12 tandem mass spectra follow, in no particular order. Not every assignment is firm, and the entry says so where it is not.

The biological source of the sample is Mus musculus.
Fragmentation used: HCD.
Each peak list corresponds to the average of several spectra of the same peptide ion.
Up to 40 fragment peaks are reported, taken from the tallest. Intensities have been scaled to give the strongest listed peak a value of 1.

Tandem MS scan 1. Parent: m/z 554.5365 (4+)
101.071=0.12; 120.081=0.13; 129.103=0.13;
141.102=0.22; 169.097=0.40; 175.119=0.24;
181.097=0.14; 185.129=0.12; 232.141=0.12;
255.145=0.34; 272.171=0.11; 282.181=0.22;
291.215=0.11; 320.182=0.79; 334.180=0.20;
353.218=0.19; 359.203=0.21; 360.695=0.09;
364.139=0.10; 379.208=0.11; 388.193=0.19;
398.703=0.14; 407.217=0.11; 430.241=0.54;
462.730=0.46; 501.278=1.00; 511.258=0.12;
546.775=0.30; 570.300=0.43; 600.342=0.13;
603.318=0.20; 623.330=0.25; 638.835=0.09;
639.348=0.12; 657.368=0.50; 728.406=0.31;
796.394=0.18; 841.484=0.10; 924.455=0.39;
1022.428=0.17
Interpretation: [iTRAQ4plex]-DAGLS[Phospho]PEQPALALAGVAASPR
Confidence: very strong
Matched peaks: 175.119 -> y1; 272.171 -> y2; 359.203 -> y3; 430.241 -> y4; 600.342 -> y6; 657.368 -> y7; 728.406 -> y8; 841.484 -> y9; 388.193 -> b3; 501.278 -> b4; 1022.428 -> b8; 255.145 -> y2-NH3; 320.182 -> y7-H2O++; 570.300 -> b5-H3PO4; 796.394 -> b7-H3PO4; 924.455 -> b8-H3PO4; 232.141 -> a1; 141.102 -> internal PA-CO; 169.097 -> internal PA; 185.129 -> internal AL; 282.181 -> internal PAL; 353.218 -> internal PALA; 101.071 -> Q immonium

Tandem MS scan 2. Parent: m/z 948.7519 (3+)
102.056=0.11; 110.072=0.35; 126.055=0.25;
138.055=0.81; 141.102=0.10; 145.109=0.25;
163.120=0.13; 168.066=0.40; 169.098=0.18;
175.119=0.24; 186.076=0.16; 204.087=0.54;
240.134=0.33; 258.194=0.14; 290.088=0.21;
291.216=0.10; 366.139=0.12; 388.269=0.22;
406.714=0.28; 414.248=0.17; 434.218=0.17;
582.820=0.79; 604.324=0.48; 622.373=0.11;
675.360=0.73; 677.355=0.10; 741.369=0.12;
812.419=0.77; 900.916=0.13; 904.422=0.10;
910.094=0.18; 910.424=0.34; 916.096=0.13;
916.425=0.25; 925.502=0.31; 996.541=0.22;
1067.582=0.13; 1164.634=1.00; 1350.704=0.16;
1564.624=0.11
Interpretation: [iTRAQ4plex]-LSS[Phospho]SGSNC[Carbamidomethyl]SSSSEGEPAALHAGIC[Carbamidomethyl]VR
Confidence: very weak
Lower-ranked matches: [iTRAQ4plex]-LSSSGS[Phospho]NC[Carbamidomethyl]SSSSEGEPAALHAGIC[Carbamidomethyl]VR - very weak; [iTRAQ4plex]-LS[Phospho]SSGSNC[Carbamidomethyl]SSSSEGEPAALHAGIC[Carbamidomethyl]VR - very weak; [iTRAQ4plex]-LSSS[Phospho]GSNC[Carbamidomethyl]SSSSEGEPAALHAGIC[Carbamidomethyl]VR - very weak
The doubt is over which residue is modified.
Matched peaks (top candidate): 175.119 -> y1; 434.218 -> y3; 604.324 -> y5; 675.360 -> y6; 812.419 -> y7; 406.714 -> y7++; 925.502 -> y8; 996.541 -> y9; 1067.582 -> y10; 1164.634 -> y11; 582.820 -> y11++; 1350.704 -> y13; 258.194 -> b1; 414.248 -> b3-H3PO4; 916.096 -> precursor-H3PO4+++; 141.102 -> internal PA-CO; 169.098 -> internal PA; 240.134 -> internal PAA; 102.056 -> E immonium; 110.072 -> H immonium; 145.109 -> intact tag; 916.425 -> precursor-H3PO4+++ isotope

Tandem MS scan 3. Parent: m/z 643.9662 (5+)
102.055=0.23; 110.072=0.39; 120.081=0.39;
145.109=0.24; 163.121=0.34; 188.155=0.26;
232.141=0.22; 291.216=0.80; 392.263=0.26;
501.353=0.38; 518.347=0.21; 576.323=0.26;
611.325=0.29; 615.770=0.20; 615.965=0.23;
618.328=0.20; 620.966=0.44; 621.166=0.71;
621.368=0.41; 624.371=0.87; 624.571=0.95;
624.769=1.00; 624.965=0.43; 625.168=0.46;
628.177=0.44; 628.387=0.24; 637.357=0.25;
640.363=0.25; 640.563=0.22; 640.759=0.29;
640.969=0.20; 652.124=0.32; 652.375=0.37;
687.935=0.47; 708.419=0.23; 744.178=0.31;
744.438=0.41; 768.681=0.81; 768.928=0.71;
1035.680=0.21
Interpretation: [iTRAQ4plex]-SIHEIPREELRRT[Phospho]PELPLAPRPLK[iTRAQ4plex]
Confidence: strong
Matched peaks: 291.216 -> y1; 501.353 -> y3; 1035.680 -> y8; 518.347 -> y8++; 687.935 -> y11++; 232.141 -> b1; 611.325 -> b4; 618.328 -> b9++; 624.371 -> precursor-H3PO4^5; 640.363 -> precursor-H2O^5; 640.563 -> precursor-NH3^5; 621.368 -> internal PELPLA; 102.055 -> E immonium; 110.072 -> H immonium; 145.109 -> intact tag; 624.571 -> precursor-H3PO4^5 isotope; 624.769 -> precursor-H3PO4^5 2nd isotope; 624.965 -> precursor-H3PO4^5 3rd isotope; 640.759 -> precursor-NH3^5 isotope; 640.969 -> precursor-NH3^5 2nd isotope

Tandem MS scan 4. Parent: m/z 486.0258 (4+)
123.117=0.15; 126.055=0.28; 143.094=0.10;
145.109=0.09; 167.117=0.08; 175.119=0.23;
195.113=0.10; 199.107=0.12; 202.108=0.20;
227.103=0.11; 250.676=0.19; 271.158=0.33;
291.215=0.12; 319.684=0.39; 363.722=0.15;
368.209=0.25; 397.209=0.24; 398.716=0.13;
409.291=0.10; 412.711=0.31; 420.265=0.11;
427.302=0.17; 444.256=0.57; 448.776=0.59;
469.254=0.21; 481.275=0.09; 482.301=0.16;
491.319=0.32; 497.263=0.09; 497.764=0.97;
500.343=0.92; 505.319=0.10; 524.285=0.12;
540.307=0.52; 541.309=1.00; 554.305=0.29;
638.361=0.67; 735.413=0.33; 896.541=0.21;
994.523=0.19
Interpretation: [iTRAQ4plex]-K[iTRAQ4plex]T[Phospho]PELGIVPPPPTAR
Confidence: very strong
Matched peaks: 175.119 -> y1; 444.256 -> y4; 541.309 -> y5; 271.158 -> y5++; 638.361 -> y6; 319.684 -> y6++; 735.413 -> y7; 368.209 -> y7++; 412.711 -> b4++; 469.254 -> b5++; 994.523 -> b6; 497.764 -> b6++; 554.305 -> b7++; 524.285 -> y5-NH3; 500.343 -> b2-H3PO4; 250.676 -> b2-H3PO4++; 363.722 -> b4-H3PO4++; 420.265 -> b5-H3PO4++; 896.541 -> b6-H3PO4; 448.776 -> b6-H3PO4++; 505.319 -> b7-H3PO4++; 167.117 -> internal PP-CO; 195.113 -> internal PP; 199.107 -> internal PT; 227.103 -> internal PE; 397.209 -> internal PELG; 145.109 -> intact tag

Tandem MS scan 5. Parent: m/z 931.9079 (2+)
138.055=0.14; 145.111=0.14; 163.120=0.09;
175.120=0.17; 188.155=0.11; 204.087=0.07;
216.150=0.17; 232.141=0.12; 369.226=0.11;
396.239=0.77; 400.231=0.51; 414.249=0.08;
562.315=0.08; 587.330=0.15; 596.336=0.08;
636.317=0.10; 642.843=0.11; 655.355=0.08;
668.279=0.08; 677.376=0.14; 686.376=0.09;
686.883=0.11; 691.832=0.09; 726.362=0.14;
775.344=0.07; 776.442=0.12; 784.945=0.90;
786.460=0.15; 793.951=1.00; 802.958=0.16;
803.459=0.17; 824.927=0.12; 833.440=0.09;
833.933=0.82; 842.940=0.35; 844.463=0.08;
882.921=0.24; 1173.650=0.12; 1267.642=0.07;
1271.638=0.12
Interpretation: [iTRAQ4plex]-APT[Phospho]PS[Phospho]PVRSVS[Phospho]PAGR
Confidence: moderate
Lower-ranked matches: [iTRAQ4plex]-APT[Phospho]PS[Phospho]PVRS[Phospho]VSPAGR - very weak
The doubt is over which residue is modified.
Matched peaks (top candidate): 175.120 -> y1; 232.141 -> y2; 400.231 -> y4; 216.150 -> b1; 655.355 -> y7-H3PO4; 1271.638 -> y12-H3PO4; 636.317 -> y12-H3PO4++; 775.344 -> y14-H3PO4++; 396.239 -> b3-H3PO4; 188.155 -> a1; 882.921 -> precursor-H3PO4++; 145.111 -> intact tag

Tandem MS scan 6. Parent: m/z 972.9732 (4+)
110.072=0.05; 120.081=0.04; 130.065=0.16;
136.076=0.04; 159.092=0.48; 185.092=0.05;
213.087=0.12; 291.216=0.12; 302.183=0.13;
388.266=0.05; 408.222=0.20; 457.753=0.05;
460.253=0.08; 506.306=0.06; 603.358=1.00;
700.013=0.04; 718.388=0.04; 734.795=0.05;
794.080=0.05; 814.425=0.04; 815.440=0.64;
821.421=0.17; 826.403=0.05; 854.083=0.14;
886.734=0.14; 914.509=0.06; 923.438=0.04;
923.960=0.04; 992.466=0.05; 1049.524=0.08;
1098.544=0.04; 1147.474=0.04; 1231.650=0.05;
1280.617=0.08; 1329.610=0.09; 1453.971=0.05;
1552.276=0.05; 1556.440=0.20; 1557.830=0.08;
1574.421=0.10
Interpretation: [iTRAQ4plex]-VTDS[Phospho]GSS[Phospho]EEK[iTRAQ4plex]LYSLHPDPIATWLVPDPSQK[iTRAQ4plex]
Confidence: very weak
Lower-ranked matches: [iTRAQ4plex]-VTDS[Phospho]GS[Phospho]SEEK[iTRAQ4plex]LYSLHPDPIATWLVPDPSQK[iTRAQ4plex] - very weak; [iTRAQ4plex]-VTDSGS[Phospho]S[Phospho]EEK[iTRAQ4plex]LYSLHPDPIATWLVPDPSQK[iTRAQ4plex] - very weak; [iTRAQ4plex]-VTDS[Phospho]GSSEEK[iTRAQ4plex]LYS[Phospho]LHPDPIATWLVPDPSQK[iTRAQ4plex] - very weak
The doubt is over which residue is modified.
Matched peaks (top candidate): 291.216 -> y1; 506.306 -> y3; 603.358 -> y4; 302.183 -> y4++; 718.388 -> y5; 815.440 -> y6; 408.222 -> y6++; 914.509 -> y7; 457.753 -> y7++; 460.253 -> b3; 734.795 -> b10++; 992.466 -> b23+++; 1329.610 -> b21-H2O++; 185.092 -> internal PS; 213.087 -> internal PD; 110.072 -> H immonium; 136.076 -> Y immonium; 159.092 -> W immonium

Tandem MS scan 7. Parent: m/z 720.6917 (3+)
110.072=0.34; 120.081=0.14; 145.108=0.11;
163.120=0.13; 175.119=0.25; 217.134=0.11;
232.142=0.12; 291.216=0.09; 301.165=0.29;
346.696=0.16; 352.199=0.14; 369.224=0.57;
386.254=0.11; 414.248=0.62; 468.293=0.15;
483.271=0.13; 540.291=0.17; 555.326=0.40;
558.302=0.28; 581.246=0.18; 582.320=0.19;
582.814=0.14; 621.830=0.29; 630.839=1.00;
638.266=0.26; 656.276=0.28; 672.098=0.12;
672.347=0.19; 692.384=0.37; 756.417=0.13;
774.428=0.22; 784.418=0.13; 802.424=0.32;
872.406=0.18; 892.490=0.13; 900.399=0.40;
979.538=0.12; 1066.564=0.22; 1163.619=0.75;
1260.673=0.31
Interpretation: [iTRAQ4plex]-SS[Phospho]ISGPFPPSSSLHSVPPR
Confidence: strong
Lower-ranked matches: [iTRAQ4plex]-S[Phospho]SISGPFPPSSSLHSVPPR - very weak
The doubt is over which residue is modified.
Matched peaks (top candidate): 175.119 -> y1; 369.224 -> y3; 468.293 -> y4; 555.326 -> y5; 692.384 -> y6; 346.696 -> y6++; 979.538 -> y9; 1066.564 -> y10; 1163.619 -> y11; 1260.673 -> y12; 630.839 -> y12++; 232.142 -> b1; 656.276 -> b5; 900.399 -> b7; 352.199 -> y3-NH3; 621.830 -> y12-H2O++; 301.165 -> b2-H3PO4; 414.248 -> b3-H3PO4; 581.246 -> b4-H2O; 558.302 -> b5-H3PO4; 638.266 -> b5-H2O; 802.424 -> b7-H3PO4; 872.406 -> a7; 110.072 -> H immonium; 120.081 -> F immonium; 145.108 -> intact tag

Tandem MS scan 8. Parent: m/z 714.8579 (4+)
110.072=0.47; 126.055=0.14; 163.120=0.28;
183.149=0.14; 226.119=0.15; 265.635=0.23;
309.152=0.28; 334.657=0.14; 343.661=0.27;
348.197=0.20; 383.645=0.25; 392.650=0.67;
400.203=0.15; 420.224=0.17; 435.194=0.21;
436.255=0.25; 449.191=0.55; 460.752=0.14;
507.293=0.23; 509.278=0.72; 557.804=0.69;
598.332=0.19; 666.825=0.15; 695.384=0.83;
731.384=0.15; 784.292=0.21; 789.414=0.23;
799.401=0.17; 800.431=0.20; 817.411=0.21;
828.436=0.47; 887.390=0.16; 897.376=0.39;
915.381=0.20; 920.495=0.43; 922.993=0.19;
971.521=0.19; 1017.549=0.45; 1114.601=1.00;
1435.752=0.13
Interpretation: [iTRAQ4plex]-RC[Carbamidomethyl]S[Phospho]SSLPPIQAPSHPPPQPPTQPR
Confidence: moderate
Lower-ranked matches: [iTRAQ4plex]-RC[Carbamidomethyl]SS[Phospho]SLPPIQAPSHPPPQPPTQPR - very weak
The doubt is over which residue is modified.
Matched peaks (top candidate): 598.332 -> y5; 695.384 -> y6; 348.197 -> y6++; 920.495 -> y8; 460.752 -> y8++; 1017.549 -> y9; 509.278 -> y9++; 1114.601 -> y10; 557.804 -> y10++; 1435.752 -> y13; 922.993 -> y17++; 971.521 -> y18++; 799.401 -> y22+++; 915.381 -> b6; 265.635 -> b3-H3PO4++; 309.152 -> b4-H3PO4++; 784.292 -> b5-H2O; 392.650 -> b5-H2O++; 817.411 -> b6-H3PO4; 897.376 -> b6-H2O; 449.191 -> b6-H2O++; 887.390 -> a6; 226.119 -> internal PQ; 420.224 -> internal PPPQ; 436.255 -> internal PPIQ; 507.293 -> internal PPIQA; 110.072 -> H immonium

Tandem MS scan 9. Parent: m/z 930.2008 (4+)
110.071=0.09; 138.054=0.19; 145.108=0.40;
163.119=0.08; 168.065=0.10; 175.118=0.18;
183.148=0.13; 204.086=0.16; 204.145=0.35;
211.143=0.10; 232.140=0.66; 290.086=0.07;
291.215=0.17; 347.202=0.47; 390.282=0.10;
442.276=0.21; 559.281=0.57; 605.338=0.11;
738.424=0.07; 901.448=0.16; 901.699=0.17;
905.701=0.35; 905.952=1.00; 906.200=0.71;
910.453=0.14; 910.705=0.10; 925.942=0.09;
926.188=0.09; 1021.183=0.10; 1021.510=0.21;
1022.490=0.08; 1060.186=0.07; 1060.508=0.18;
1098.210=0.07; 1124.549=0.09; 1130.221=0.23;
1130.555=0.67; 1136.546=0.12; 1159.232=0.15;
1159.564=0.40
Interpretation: [iTRAQ4plex]-SPLYQEC[Carbamidomethyl]LLAEAEGRPLREPGSSHLGS[Phospho]PDTAR
Confidence: moderate
Lower-ranked matches: [iTRAQ4plex]-SPLYQEC[Carbamidomethyl]LLAEAEGRPLREPGSS[Phospho]HLGSPDTAR - very weak
The doubt is over which residue is modified.
Matched peaks (top candidate): 175.118 -> y1; 347.202 -> y3; 559.281 -> y5; 232.140 -> b1; 442.276 -> b3; 605.338 -> b4; 204.145 -> a1; 905.701 -> precursor-H3PO4++++; 925.942 -> precursor-NH3++++; 183.148 -> internal PL-CO; 211.143 -> internal PL; 110.071 -> H immonium; 145.108 -> intact tag; 905.952 -> precursor-H3PO4++++ isotope; 906.200 -> precursor-H3PO4++++ 2nd isotope; 926.188 -> precursor-NH3++++ isotope

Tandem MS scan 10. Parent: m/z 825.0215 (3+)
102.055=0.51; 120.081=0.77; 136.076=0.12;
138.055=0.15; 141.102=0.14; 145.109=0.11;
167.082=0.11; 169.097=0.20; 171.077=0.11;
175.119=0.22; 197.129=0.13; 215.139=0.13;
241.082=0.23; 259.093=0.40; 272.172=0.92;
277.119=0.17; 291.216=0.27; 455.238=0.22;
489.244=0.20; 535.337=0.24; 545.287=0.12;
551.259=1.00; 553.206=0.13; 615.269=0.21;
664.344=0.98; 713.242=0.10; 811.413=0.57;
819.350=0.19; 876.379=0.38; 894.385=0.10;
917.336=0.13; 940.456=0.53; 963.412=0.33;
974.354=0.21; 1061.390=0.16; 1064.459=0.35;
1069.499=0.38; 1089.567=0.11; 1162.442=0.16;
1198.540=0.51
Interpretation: [iTRAQ4plex]-GFSDIFEEEITSGGFC[Carbamidomethyl]GGS[Phospho]PR
Confidence: very strong
Matched peaks: 175.119 -> y1; 272.172 -> y2; 713.242 -> y6; 917.336 -> y8; 974.354 -> y9; 1061.390 -> y10; 1162.442 -> y11; 551.259 -> b4; 664.344 -> b5; 811.413 -> b6; 940.456 -> b7; 1069.499 -> b8; 1198.540 -> b9; 455.238 -> y5-H3PO4; 615.269 -> y6-H3PO4; 876.379 -> y9-H3PO4; 963.412 -> y10-H3PO4; 1064.459 -> y11-H3PO4; 819.350 -> precursor-NH3+++; 197.129 -> internal IT-H2O; 215.139 -> internal IT; 241.082 -> internal EE-H2O; 259.093 -> internal EE; 277.119 -> internal FE; 102.055 -> E immonium; 120.081 -> F immonium; 145.109 -> intact tag

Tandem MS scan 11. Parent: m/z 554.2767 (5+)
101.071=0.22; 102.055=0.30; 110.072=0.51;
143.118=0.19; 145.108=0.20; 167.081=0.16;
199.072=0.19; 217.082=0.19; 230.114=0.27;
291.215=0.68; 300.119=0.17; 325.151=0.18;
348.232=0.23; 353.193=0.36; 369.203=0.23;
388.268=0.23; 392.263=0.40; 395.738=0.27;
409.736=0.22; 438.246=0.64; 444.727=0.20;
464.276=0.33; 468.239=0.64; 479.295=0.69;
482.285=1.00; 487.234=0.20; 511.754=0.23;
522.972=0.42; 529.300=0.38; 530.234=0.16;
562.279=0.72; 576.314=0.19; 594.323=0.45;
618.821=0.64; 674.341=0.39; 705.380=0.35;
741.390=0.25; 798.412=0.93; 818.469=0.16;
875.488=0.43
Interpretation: [iTRAQ4plex]-HSLPS[Phospho]GLGLSETQITSHGFDSTK[iTRAQ4plex]
Confidence: very strong
Matched peaks: 291.215 -> y1; 392.263 -> y2; 479.295 -> y3; 594.323 -> y4; 741.390 -> y5; 798.412 -> y6; 468.239 -> y7++; 511.754 -> y8++; 562.279 -> y9++; 618.821 -> y10++; 369.203 -> b2; 482.285 -> b3; 487.234 -> b8++; 576.314 -> y4-H2O; 674.341 -> y11-NH3++; 464.276 -> b3-H2O; 705.380 -> b6-H3PO4; 353.193 -> b6-H3PO4++; 818.469 -> b7-H3PO4; 409.736 -> b7-H3PO4++; 875.488 -> b8-H3PO4; 438.246 -> b8-H3PO4++; 199.072 -> internal SE-H2O; 217.082 -> internal SE; 230.114 -> internal TQ; 101.071 -> Q immonium; 102.055 -> E immonium; 110.072 -> H immonium; 145.108 -> intact tag

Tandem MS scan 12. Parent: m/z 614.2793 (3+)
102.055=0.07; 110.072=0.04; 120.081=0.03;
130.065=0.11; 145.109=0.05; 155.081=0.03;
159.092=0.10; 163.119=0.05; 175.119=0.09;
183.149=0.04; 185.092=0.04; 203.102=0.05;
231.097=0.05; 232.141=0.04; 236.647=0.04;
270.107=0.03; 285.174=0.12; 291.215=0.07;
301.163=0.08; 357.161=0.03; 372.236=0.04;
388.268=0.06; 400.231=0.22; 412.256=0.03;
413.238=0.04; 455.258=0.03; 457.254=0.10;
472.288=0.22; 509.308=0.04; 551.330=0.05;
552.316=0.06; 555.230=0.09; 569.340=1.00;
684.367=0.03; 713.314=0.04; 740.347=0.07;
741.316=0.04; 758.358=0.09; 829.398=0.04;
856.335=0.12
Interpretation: [iTRAQ4plex]-SS[Phospho]VGWDATEDPPLSR
Confidence: strong
Lower-ranked matches: [iTRAQ4plex]-S[Phospho]SVGWDATEDPPLSR - very weak
The doubt is over which residue is modified.
Matched peaks (top candidate): 175.119 -> y1; 472.288 -> y4; 236.647 -> y4++; 569.340 -> y5; 285.174 -> y5++; 684.367 -> y6; 232.141 -> b1; 555.230 -> b4; 856.335 -> b6; 455.258 -> y4-NH3; 551.330 -> y5-H2O; 552.316 -> y5-NH3; 301.163 -> b2-H3PO4; 400.231 -> b3-H3PO4; 457.254 -> b4-H3PO4; 758.358 -> b6-H3PO4; 829.398 -> b7-H3PO4; 203.102 -> internal TE-CO; 231.097 -> internal TE; 102.055 -> E immonium; 159.092 -> W immonium; 145.109 -> intact tag